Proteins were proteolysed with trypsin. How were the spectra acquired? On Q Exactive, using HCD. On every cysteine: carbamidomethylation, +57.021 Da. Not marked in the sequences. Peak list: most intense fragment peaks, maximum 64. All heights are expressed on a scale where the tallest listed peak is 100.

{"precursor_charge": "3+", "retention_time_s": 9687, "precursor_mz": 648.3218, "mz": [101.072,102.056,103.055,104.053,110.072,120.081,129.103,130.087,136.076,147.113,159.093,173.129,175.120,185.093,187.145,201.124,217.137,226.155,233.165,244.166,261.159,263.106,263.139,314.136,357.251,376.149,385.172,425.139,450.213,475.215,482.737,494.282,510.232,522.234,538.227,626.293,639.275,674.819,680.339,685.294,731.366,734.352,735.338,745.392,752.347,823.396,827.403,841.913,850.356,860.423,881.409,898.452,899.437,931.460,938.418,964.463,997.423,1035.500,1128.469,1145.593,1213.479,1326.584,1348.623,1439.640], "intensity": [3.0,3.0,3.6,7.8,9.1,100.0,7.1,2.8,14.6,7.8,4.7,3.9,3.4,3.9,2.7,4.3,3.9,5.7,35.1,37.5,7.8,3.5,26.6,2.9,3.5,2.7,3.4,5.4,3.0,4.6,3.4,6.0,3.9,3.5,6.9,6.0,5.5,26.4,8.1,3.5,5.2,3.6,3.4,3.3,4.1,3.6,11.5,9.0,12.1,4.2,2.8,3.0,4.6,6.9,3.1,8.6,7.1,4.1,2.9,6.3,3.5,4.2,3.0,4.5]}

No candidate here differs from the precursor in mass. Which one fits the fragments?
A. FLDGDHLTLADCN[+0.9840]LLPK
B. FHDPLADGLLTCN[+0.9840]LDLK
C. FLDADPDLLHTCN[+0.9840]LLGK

A - FLDGDHLTLADCN[+0.9840]LLPK. Matched b and y fragment ions: 13 for A, 2 for B and 4 for C.

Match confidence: highly likely
Marked peaks: y1+ 147.113, y2+ 244.166, y3+ 357.251, y6+ 745.392, y7+ 860.423, y8+ 931.460, y10+ 1145.593, y15++ 841.913, y16++ 898.452, b2+ 261.159, b6+ 685.294, b8+ 899.437, b8++ 450.213, y1-H2O+ 129.103, y1-NH3+ 130.087, y2-H2O+ 226.155, b8-H2O+ 881.409, a2+ 233.165, imm(H) 110.072, imm(F) 120.081